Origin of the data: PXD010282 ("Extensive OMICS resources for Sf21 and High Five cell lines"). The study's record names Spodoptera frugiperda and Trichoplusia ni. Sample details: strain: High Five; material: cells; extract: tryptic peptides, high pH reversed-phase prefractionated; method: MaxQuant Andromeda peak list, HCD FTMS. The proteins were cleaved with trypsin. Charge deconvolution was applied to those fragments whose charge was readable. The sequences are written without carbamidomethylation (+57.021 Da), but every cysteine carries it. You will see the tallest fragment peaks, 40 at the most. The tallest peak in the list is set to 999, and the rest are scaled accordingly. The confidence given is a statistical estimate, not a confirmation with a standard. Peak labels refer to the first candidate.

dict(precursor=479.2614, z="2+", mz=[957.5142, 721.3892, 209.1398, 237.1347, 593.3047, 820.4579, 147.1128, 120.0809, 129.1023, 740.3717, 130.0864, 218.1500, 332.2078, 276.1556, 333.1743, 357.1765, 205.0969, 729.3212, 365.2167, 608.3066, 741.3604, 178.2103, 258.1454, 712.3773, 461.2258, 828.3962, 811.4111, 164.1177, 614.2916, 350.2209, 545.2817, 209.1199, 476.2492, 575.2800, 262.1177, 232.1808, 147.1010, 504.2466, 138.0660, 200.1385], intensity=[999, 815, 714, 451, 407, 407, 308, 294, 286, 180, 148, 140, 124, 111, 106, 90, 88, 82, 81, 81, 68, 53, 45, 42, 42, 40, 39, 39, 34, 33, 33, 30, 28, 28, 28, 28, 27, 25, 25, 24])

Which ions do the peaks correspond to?
147.1128 = y_1 +K, 218.1500 = y_2 +A, 365.2167 = y_3 +F, 608.3066 = y_5 +EN, 721.3892 = y_6 +L, 820.4579 = y_7 +V, 237.1347 = b_2 +HV, 350.2209 = b_3 +L, 593.3047 = b_5 +EN, 740.3717 = b_6 +F, 811.4111 = b_7 +A, 129.1023 = y_1-H2O, 130.0864 = y_1-NH3, 200.1385 = y_2-H2O, 332.2078 = b_3-H2O, 209.1398 = a_2, 712.3773 = a_6, 957.5142 = p, 262.1177 = int NF, 357.1765 = int LEN, 504.2466 = int LENF, 120.0809 = imm(F)

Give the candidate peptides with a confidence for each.
- HVLENFAK - high

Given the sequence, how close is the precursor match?
The m/z should be 479.2613 in theory, so the error is +0.3 ppm.

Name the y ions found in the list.
y1, y2, y3, y5, y6 and y7.

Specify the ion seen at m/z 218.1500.
Peak at m/z 218.1500, assigned y_2: the last 2 residues (AK), charge 1+.

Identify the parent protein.
Exportin-2 (LOC118277549, A0A9R0EWW2, Spodoptera frugiperda), residues 176 to 183 (not unique: other genes encoding it, 2).